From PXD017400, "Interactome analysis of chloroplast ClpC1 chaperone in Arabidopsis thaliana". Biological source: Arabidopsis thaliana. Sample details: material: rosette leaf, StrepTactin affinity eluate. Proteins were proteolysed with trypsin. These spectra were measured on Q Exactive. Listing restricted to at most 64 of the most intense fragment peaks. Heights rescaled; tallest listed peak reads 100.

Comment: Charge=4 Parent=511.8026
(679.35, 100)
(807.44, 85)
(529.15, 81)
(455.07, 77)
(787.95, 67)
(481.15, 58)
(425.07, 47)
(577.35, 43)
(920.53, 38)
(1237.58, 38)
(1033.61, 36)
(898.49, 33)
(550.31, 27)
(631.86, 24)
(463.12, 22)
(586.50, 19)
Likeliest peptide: LEVKEIADILLKEVFER [90%]
Mods: none
Elemental formula: C94H158N22O28
Monoisotopic mass: 2043.1616 Da
Cleavages seen: 7 of 16
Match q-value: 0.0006
Neutral mass: 2043.181 Da
Residues the ladder does not order: L1-K4, E5-D8, V14-R17
Identified fragments:
550.31,y4
679.35,y5
787.95,y13²⁺
807.44,y6
898.49,b8
920.53,y7
1033.61,y8